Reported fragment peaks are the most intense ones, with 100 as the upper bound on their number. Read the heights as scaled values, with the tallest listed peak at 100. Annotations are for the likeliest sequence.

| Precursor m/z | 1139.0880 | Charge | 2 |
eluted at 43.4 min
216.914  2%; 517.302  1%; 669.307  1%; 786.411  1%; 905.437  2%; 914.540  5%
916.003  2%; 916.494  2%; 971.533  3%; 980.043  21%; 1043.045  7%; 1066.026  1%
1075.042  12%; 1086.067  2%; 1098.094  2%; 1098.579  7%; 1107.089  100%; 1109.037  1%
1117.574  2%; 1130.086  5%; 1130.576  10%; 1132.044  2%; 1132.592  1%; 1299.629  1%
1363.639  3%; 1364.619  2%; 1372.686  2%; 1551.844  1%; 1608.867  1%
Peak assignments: 914.540 -> y9 | 1551.844 -> y16 | 1608.867 -> y17 | 980.043 -> y20++ | 669.307 -> b5 | 1363.639 -> b13 | 1066.026 -> b21++ | 971.533 -> y20-NH3++ | 1299.629 -> b13-CH4SO | 1107.089 -> parent-CH4SO++ | 1130.086 -> parent-H2O++ | 1130.576 -> parent-NH3++
Ranked matches:
  [Acetyl]-M[Oxidation]EPPRGPPVSGAEPSRAVGTVK 60%
  other 40%

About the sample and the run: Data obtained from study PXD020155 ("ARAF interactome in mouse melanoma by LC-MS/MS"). Source species: Mus musculus. The protein sample was treated with trypsin for digestion. Instrument: Q Exactive HF-X; fragmentation: HCD.